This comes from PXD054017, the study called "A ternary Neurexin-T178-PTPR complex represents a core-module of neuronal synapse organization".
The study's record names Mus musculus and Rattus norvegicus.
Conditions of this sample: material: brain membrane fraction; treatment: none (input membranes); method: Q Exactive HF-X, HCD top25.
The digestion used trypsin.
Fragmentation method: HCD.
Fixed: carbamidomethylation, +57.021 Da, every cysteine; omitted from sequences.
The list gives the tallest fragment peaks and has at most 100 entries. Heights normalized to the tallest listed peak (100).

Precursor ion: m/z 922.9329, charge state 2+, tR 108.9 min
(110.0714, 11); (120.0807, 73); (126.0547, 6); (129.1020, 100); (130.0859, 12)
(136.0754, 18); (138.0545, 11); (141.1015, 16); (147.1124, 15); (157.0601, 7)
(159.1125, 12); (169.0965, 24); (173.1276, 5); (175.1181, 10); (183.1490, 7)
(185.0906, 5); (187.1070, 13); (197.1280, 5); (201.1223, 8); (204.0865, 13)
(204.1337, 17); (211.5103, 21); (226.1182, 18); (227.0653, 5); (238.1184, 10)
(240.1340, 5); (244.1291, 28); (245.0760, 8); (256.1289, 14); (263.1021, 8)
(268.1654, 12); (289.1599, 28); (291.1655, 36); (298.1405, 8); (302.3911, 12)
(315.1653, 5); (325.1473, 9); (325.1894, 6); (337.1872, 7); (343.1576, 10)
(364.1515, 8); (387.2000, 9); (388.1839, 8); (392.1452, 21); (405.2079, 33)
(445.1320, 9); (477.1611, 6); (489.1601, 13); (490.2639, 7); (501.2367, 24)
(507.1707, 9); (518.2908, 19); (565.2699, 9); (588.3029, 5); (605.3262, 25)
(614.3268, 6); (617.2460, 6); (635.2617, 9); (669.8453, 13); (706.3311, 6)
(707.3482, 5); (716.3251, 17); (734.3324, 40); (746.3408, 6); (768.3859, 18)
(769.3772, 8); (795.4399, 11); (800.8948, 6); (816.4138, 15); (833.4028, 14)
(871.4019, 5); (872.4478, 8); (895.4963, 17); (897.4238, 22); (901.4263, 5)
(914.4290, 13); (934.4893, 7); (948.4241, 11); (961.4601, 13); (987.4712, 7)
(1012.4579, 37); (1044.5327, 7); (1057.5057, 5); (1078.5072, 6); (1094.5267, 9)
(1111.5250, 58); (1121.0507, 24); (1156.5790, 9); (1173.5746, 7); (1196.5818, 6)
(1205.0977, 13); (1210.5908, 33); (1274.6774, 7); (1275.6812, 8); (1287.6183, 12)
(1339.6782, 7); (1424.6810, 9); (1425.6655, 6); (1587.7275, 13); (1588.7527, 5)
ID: [+27.9949]-TDFDKVVDEYSLNSGK, 80% / T[+27.9949]DFDKVVDEYSLNSGK, 5%
The peaks do not settle the modification site.
Observed mass: 1843.851 Da
Labelled peaks for the leading candidate: 129.1020 is y1-H2O+; 120.0807 is Imm-F; 1111.5250 is y10+; 734.3324 is b6+; 1012.4579 is y9+; 291.1655 is y3+; 405.2079 is y4+; 1210.5908 is y11+; 244.1291 is internal-DK; 605.3262 is y6+; 897.4238 is y8+; 392.1452 is b3+; 518.2908 is y5+; 768.3859 is y7+; 136.0754 is Imm-Y; 716.3251 is b6-H2O+; 204.1337 is y2+; 147.1124 is y1+; 833.4028 is b7+; 489.1601 is b4-H2O+; 187.1070 is y2-NH3+; 669.8453 is y12++; 130.0859 is y1-NH3+; 948.4241 is b8+; 507.1707 is b4+; 635.2617 is b5+; 387.2000 is y4-H2O+; 388.1839 is y4-NH3+; 263.1021 is internal-DF; 769.3772 is y7+ isotope; 201.1223 is internal-SL; 245.0760 is b2+; 364.1515 is a3+; 490.2639 is internal-FDKV; 706.3311 is a6+; 800.8948 is y14++; 588.3029 is y6-NH3+; 315.1653 is internal-SLN; 173.1276 is internal-SL-CO; 227.0653 is b2-H2O+